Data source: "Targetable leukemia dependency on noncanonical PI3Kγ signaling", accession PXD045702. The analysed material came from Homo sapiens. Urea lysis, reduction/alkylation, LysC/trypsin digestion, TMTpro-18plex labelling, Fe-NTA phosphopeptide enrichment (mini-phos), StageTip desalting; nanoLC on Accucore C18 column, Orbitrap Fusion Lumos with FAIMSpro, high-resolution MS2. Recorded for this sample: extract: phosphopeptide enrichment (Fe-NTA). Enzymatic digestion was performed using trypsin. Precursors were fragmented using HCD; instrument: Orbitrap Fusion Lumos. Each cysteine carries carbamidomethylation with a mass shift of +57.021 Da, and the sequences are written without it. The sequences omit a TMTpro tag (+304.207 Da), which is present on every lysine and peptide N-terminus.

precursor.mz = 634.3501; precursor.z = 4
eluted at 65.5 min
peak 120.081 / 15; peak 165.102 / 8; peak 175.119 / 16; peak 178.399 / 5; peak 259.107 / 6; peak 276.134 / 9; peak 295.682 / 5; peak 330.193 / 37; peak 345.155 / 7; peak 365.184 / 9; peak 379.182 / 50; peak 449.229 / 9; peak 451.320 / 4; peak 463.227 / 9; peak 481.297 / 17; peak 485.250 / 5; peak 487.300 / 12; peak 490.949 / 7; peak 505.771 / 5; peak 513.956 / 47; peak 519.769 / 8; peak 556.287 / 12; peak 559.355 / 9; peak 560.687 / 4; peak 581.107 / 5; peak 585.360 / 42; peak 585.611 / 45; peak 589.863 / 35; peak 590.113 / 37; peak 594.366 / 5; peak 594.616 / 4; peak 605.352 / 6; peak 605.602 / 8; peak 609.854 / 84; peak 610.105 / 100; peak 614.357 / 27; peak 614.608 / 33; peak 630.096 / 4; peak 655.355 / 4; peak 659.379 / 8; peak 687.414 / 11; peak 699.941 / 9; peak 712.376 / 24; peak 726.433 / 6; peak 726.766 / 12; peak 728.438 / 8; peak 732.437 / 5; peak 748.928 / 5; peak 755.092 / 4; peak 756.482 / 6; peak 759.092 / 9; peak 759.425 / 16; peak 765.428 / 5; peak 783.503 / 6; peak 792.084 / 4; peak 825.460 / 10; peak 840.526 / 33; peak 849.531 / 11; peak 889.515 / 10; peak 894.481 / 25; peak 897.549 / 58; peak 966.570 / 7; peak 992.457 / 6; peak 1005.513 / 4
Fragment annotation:
- y(1), 175.12
- y(5), 559.36
- y(6), 687.41
- y(8), 897.55
- y(10)++, 748.93
- y(13)++, 889.52
- b(2)++, 295.68
- b(3)++, 379.18
- b(5)++, 463.23
- b(6)++, 519.77
- b(7)+++, 490.95
- y(9)-H3PO4, 966.57
- y(10)-H3PO4++, 699.94
- y(11)-H3PO4++, 756.48
- y(13)-H3PO4++, 840.53
- b(3)-H3PO4, 659.38
- b(3)-H3PO4++, 330.19
- prec-H3PO4++++, 609.85
- prec-NH3++++, 630.10
- prec-H3PO4++++ 13C, 610.11
Interpretation: ERS(+79.97)PALKS(+79.97)PLQSVVVR
Conf.: 98%
Modified residues: phosphorylation on S3 and phosphorylation on S8 | Molecular formula: C93[13C]14H188N26[15N]4O35P2 | Monoisotopic mass: 2533.3680 Da | Explained intensity: 45% | Cleavages seen: 9 of 15 | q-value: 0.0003 | Neutral mass: 2533.371 Da